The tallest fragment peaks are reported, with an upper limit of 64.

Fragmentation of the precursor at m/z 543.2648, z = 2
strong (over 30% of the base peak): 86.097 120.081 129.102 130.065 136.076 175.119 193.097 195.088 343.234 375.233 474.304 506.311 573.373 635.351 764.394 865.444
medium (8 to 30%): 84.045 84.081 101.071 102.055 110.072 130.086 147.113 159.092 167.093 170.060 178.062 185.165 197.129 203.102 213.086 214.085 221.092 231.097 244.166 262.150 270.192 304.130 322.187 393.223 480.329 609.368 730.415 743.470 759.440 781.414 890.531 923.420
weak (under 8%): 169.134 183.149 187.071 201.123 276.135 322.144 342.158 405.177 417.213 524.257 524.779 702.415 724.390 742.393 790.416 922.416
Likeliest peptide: GYTQ[Deamidated]Q[Deamidated]LAFR
Confidence in the match: 0.99
Runners-up: none in contention
Modifications: deamidation on Q4 and deamidation on Q5
Molecular formula: C49H72N12O16
Mass error: -3.6 ppm
Matched peaks: 86.097 (imm L/I), 120.081 (imm F), 136.076 (imm Y), 175.119 (y1), 193.097 (a2), 203.102 (int TQ[Deamidated]-CO), 213.086 (int TQ[Deamidated]-H2O), 221.092 (b2), 231.097 (int TQ[Deamidated]), 304.130 (b3-H2O), 322.144 (b3), 322.187 (y2), 393.223 (y3), 506.311 (y4), 635.351 (y5), 764.394 (y6), 865.444 (y7)

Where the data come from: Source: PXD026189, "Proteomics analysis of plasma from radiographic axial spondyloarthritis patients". The specimen is from Homo sapiens. Sample details: material: depleted plasma; time: baseline; treatment: none (pre-treatment); clinical group: axial spondyloarthritis, responder. Protein cleavage by trypsin. Instrument for these spectra: Q Exactive HF.